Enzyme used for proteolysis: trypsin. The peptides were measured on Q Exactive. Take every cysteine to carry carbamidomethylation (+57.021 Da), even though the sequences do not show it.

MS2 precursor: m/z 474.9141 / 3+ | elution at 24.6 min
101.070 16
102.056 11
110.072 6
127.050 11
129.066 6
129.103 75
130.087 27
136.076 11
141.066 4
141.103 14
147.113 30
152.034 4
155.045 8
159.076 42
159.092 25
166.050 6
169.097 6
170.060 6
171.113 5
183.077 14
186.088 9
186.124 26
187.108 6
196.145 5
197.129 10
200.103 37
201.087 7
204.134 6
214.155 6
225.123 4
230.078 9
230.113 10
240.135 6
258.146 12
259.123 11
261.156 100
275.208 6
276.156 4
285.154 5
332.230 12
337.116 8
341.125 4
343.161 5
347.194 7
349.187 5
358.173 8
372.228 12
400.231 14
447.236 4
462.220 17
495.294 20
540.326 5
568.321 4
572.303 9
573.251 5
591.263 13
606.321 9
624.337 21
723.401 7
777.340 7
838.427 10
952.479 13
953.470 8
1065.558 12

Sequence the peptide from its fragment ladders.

The 3+ precursor ion, m/z 474.9141, has neutral mass 1421.720 Da.

y-ion series, C-terminus onward, starting at 19.018 (water plus a proton):
y1 147.113: +128.095 = K
y2 275.208: +128.095 = K
y3 332.230: +57.022 = G
y4 495.294: +163.064 = Y
y5 624.337: +129.043 = E
y6 723.401: +99.064 = V
y7 838.427: +115.026 = D
y8 952.479: +114.052 = N
y9 1065.558: +113.079 = L/I
Between the last y ion and the whole peptide (MH+): 357.17 = a gap (residues unknown)

b ladder (N-terminus first), start = proton (1.007):
b2 159.076: +158.069 = perhaps A + S, or G + T (order unknown)
b3 230.113: +71.037 = A
b4 358.173: +128.060 = Q

From these steps alone: <gap 158.069>AQLNDVEYGKK. Leu and Ile weigh the same, so both are written L.

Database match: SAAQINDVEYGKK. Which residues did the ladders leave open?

Gap 158.069 -> SA (158.069)
Calculated mass 1421.715 Da; observed 1421.720 Da.

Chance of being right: 99%
Fragment assignments: [(129.103, "y1-H2O"), (159.076, "b2"), (147.113, "y1"), (130.087, "y1-NH3"), (624.337, "y5"), (495.294, "y4"), (101.070, "Imm-Q"), (952.479, "y8"), (332.230, "y3"), (1065.558, "y9"), (102.056, "Imm-E"), (136.076, "Imm-Y"), (838.427, "y7"), (230.113, "b3"), (606.321, "y5-H2O"), (358.173, "b4"), (723.401, "y6"), (275.208, "y2"), (343.161, "int IND"), (349.187, "int YGK"), (141.066, "b2-H2O")]
Probable second peptide in the scan: GNWEDAEK (2+, m/z 474.71): y2 276.156, y3 347.194, y4 462.220, y5 591.263, y6 777.340